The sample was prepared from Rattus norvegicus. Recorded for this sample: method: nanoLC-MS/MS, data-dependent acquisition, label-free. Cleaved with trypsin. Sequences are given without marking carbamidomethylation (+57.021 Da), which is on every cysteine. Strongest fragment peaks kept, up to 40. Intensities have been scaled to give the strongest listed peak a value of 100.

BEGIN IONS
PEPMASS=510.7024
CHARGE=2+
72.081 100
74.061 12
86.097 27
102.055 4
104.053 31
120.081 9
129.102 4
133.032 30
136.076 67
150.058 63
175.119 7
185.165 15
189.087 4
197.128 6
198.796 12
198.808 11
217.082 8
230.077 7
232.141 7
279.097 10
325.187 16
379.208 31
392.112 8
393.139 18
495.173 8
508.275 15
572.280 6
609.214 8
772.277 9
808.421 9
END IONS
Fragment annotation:
y1: 150.058
b2: 217.082
b4: 495.173
b5: 609.214
b6: 772.277
a1: 74.061
a2: 189.087
int. DN: 230.077
int. DY: 279.097
int. YDN: 393.139
immonium V: 72.081
immonium M: 104.053
immonium Y: 136.076
Interpretation: TDYDNYVM (prob. 98%)
PTMs: none
Formula: C44H61N9O17S
Share of listed intensity explained: 61%
Bonds covered: 5 of 7
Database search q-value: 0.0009
Specificity: one end was not made by the enzyme